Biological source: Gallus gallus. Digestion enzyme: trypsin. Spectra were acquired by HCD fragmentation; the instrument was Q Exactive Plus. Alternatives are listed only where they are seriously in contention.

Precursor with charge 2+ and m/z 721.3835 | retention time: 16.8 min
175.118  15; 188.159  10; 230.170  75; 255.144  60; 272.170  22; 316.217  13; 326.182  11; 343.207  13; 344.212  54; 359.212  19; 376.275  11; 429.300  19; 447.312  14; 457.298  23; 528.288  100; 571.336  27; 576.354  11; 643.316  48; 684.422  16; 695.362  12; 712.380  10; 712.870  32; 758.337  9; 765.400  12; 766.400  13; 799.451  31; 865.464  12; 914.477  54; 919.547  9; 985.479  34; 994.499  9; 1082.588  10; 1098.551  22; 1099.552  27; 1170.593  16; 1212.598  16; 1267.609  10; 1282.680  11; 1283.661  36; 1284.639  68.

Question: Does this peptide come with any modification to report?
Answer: Yes, a TMT 6/10/11-plex tag on the N-terminus.

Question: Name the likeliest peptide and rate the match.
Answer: (tmt)-NINLDDANAPR - almost certain, 99%

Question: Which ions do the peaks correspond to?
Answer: 175.118 y1+, 230.170 whole tag, 255.144 y2-NH3+, 272.170 y2+, 316.217 a1+, 326.182 y3-NH3+, 343.207 y3+, 344.212 b1+, 429.300 a2+, 457.298 b2+, 528.288 y5+, 571.336 b3+, 643.316 y6+, 684.422 b4+, 712.380 precursor-H2O++, 712.870 precursor-NH3++, 758.337 y7+, 799.451 b5+, 914.477 b6+, 985.479 y9+, 1098.551 y10+, 1099.552 b8+, 1170.593 b9+

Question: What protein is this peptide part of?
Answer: Cold shock domain-containing protein E1 (CSDE1, A0A8V0ZY56), residues 757 to 767 (shared; other genes: 1).

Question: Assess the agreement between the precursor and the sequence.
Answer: Taking 721.3835 as the calculated m/z, the error equals 0.0 ppm.

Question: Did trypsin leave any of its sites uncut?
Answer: No site was missed.